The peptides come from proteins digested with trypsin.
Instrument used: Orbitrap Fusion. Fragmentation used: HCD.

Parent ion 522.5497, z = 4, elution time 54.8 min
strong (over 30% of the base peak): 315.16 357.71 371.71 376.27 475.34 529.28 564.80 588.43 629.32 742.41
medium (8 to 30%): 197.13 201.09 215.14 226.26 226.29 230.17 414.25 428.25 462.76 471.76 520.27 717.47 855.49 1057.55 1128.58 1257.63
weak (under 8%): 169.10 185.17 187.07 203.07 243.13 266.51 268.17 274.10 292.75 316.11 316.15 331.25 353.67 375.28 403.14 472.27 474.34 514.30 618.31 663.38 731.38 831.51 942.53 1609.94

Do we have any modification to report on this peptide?
Yep: a TMT 6/10/11-plex tag on the N-terminus and a TMT 6/10/11-plex tag on K14.

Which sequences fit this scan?
(tmt)-FHDIISDAEIEIVK(tmt) [confident, 99%]

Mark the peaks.
* 376.27 = y1
* 475.34 = y2
* 588.43 = y3
* 717.47 = y4
* 514.30 = b2
* 629.32 = b3
* 315.16 = b3++
* 742.41 = b4
* 371.71 = b4++
* 855.49 = b5
* 428.25 = b5++
* 942.53 = b6
* 471.76 = b6++
* 1057.55 = b7
* 529.28 = b7++
* 1128.58 = b8
* 564.80 = b8++
* 1257.63 = b9
* 462.76 = b6-H2O++
* 520.27 = b7-H2O++
* 187.07 = internal DA
* 201.09 = internal AE
* 203.07 = internal SD
* 215.14 = internal EI-CO
* 243.13 = internal EI
* 274.10 = internal SDA
* 316.11 = internal DAE
* 403.14 = internal SDAE
* 230.17 = whole tag

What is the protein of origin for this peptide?
Prolyl 4-hydroxylase subunit alpha-1 (P4HA1, P13674), residues 340 to 353.

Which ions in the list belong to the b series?
b2, b3, b4, b5, b6, b7, b8 and b9.

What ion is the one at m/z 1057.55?
The signal at m/z 1057.55 is annotated b7: the first 7 residues (FHDIISD), charge 1+.